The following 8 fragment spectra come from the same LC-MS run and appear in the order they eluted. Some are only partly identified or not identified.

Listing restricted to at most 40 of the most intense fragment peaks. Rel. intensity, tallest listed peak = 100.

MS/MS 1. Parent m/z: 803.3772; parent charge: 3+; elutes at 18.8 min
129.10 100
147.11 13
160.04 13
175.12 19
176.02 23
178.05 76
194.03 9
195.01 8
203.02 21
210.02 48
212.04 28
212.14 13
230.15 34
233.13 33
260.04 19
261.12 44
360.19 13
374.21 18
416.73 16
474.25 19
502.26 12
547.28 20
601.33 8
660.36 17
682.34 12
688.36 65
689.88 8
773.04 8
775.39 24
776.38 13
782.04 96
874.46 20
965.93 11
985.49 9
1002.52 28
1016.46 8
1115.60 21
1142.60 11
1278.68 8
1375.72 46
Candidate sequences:
#1 M[+15.9949]LVTPENEDRMEDRLAETSR, highly likely
Chemical formula: C96H162N30O38S2
Taxon: Mus musculus
Ions assigned:
- y1, 175.12
- y7 2+, 416.73
- y8 2+, 474.25
- y11 2+, 682.34
- b2, 261.12
- b3, 360.19
- y16-NH3 2+, 965.93
- y17-NH3 2+, 1016.46
- a2, 233.13
- prec-CH4SO 3+, 782.04
Probably co-isolated: TKPYIQVDIGGGQTK, 2+, precursor 802.94. Ions: y1 147.11, b2 230.15, y6 547.28, y7 660.36, y8 775.39, y9 874.46, y10 1002.52, b10 1115.60, y13 1375.72

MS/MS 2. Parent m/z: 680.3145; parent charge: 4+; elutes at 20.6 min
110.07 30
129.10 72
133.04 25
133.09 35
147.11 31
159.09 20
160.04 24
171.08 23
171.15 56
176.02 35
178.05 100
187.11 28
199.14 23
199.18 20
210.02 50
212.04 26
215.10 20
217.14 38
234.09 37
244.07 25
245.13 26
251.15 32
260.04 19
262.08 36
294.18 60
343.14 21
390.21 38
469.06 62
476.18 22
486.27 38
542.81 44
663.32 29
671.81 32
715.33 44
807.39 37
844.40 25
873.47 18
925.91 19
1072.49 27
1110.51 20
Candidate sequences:
#1 C[+57.0215]TVDVPEDLREAC[+57.0215]ANENAHKDFK, about even
Ions assigned:
- y1, 147.11
- y2, 294.18
- y18 2+, 1072.49
- y18 3+, 715.33
- b2, 262.08
- b4, 476.18
- y1-H2O, 129.10
- b2-H2O, 244.07
- b3-H2O, 343.14
- a1, 133.04
- a2, 234.09
- imm(H), 110.07

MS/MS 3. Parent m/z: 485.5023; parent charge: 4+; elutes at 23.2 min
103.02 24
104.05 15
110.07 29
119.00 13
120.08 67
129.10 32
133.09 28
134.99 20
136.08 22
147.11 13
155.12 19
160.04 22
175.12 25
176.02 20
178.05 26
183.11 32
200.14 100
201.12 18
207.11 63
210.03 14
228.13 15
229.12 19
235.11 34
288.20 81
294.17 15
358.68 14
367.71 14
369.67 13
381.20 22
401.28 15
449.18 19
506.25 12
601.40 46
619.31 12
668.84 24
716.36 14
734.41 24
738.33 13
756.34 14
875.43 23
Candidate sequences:
#1 NILDFPQHVSPC[+57.0215]KDIR, highly likely
Chemical formula: C85H135N25O25S
Taxon: Mus musculus
Ions assigned:
- y1, 175.12
- y2, 288.20
- y7, 875.43
- y11 2+, 668.84
- b2, 228.13
- a2, 200.14
- imm(H), 110.07
- imm(F), 120.08

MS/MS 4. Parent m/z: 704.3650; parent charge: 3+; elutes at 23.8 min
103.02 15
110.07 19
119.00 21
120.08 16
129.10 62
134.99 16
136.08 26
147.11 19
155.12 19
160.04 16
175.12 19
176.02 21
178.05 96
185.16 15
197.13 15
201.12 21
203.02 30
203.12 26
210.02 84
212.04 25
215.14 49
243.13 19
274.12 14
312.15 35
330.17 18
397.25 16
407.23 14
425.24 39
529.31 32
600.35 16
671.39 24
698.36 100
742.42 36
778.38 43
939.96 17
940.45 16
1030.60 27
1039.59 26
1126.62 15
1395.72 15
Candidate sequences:
#1 ELSLLC[+57.0215]PGDSPTVAAAPERK, almost certain
Chemical formula: C90H151N25O31S
Taxon: Mus musculus
Ions assigned:
- y1, 147.11
- y4, 529.31
- y5, 600.35
- y6, 671.39
- y7, 742.42
- y10, 1039.59
- y11, 1126.62
- y14, 1395.72
- y14 2+, 698.36
- y15 2+, 778.38
- b2, 243.13
- b3, 330.17
- y1-H2O, 129.10
- b3-H2O, 312.15
- b4-H2O, 425.24
- a2, 215.14
- int. LS, 201.12
- int. LC[+57.0215], 274.12

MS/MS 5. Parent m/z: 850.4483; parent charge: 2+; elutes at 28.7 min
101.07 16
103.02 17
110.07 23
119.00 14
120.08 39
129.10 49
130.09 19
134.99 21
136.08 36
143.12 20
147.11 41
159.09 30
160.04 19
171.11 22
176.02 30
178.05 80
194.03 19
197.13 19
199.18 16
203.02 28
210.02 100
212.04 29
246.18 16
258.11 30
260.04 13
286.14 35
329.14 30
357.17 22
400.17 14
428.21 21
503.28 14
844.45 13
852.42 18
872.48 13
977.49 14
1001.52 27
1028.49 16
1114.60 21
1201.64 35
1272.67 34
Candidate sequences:
#1 VADAAASLEQQLEQVK, almost certain
Chemical formula: C72H122N20O27
Taxon: Mus musculus
Ions assigned:
- y1, 147.11
- y2, 246.18
- y4, 503.28
- y7, 872.48
- y8, 1001.52
- y9, 1114.60
- y10, 1201.64
- y11, 1272.67
- b2, 171.11
- b3, 286.14
- b4, 357.17
- b5, 428.21
- y1-H2O, 129.10
- y1-NH3, 130.09
- a2, 143.12
- int. ADA, 258.11
- int. ADAA, 329.14
- imm(Q), 101.07

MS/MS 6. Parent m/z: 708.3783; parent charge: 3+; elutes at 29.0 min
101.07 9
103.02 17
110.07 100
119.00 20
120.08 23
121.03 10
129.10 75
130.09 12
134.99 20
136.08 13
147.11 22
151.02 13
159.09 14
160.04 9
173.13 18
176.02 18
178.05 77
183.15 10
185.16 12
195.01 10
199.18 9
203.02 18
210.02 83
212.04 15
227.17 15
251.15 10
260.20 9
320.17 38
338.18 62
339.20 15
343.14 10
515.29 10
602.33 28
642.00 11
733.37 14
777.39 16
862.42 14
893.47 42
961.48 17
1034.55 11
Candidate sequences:
#1 SLHPLQMGGLKVEMPMNLK, highly likely
Chemical formula: C93H159N25O25S3
Taxon: Mus musculus
Ions assigned:
- y1, 147.11
- y2, 260.20
- y5, 602.33
- y6, 733.37
- y7, 862.42
- y8, 961.48
- y16 2+, 893.47
- b3, 338.18
- b10, 1034.55
- y1-H2O, 129.10
- y1-NH3, 130.09
- b3-H2O, 320.17
- a2, 173.13
- int. LH, 251.15
- int. PLQ, 339.20
- int. PMN, 343.14
- imm(Q), 101.07
- imm(H), 110.07

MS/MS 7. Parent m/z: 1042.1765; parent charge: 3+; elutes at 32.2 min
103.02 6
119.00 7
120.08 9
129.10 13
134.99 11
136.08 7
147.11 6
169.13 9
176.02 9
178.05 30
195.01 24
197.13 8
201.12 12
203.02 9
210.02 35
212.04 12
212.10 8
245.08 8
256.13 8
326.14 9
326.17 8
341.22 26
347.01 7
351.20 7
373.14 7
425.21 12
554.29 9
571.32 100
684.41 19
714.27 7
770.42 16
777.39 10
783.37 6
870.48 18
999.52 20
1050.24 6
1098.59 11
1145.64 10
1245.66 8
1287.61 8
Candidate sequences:
#1 EVDEQMLNVQNKNSSYFVEWIPNNVK, highly likely
Chemical formula: C138H210N36O45S
Ions assigned:
- y1, 147.11
- y5, 571.32
- y6, 684.41
- y7, 870.48
- y8, 999.52
- y9, 1098.59
- y10, 1245.66
- y1-H2O, 129.10
- y5-NH3, 554.29
- b6-H2O, 714.27
- a2, 201.12
- int. PN, 212.10
- int. DE, 245.08
- int. DEQ, 373.14
- int. PNNV, 425.21
- imm(F), 120.08
- imm(Y), 136.08

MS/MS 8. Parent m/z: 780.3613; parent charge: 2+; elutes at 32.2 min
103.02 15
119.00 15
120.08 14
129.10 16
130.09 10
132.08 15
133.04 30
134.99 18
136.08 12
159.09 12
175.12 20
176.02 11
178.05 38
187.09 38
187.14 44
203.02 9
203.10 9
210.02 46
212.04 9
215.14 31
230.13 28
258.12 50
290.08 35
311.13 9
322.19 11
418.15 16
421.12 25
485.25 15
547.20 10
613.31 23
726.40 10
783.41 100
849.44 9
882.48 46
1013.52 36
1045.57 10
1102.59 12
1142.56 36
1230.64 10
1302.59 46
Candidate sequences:
#1 AWC[+57.0215]EMVGIQYFR, almost certain
Chemical formula: C71H102N18O18S2
Taxon: Mus musculus
Ions assigned:
- y1, 175.12
- y2, 322.19
- y3, 485.25
- y4, 613.31
- y5, 726.40
- y6, 783.41
- y7, 882.48
- y8, 1013.52
- y9, 1142.56
- y10, 1302.59
- b2, 258.12
- b3, 418.15
- b4, 547.20
- a2, 230.13
- int. C[+57.0215]E, 290.08
- int. C[+57.0215]EM, 421.12
- imm(F), 120.08
- imm(C(cam)), 133.04
- imm(Y), 136.08
- imm(W), 159.09
Probably co-isolated: TILGAGPVLEAFGNAK, 2+, precursor 779.44. Ions: b2 215.14, y8 849.44, y10 1045.57, y11 1102.59, y13 1230.64

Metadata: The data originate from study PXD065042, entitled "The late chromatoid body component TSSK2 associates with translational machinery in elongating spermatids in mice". The specimen is from Mus musculus. Testis lysate in 1% Triton X-100; co-IP with anti-TSSK2 or mouse IgG on Protein G Dynabeads; on-bead digestion; nano-LC C18 40 min gradient; Q Exactive HF DDA top-10 HCD; Mascot/Proteome Discoverer search. Conditions of this sample: strain: C57BL/6; material: testis lysate; treatment: anti-TSSK2 immunoprecipitation; extract: co-immunoprecipitation on Protein G beads. Enzyme: trypsin. Instrument: Q Exactive HF (fragmentation by HCD).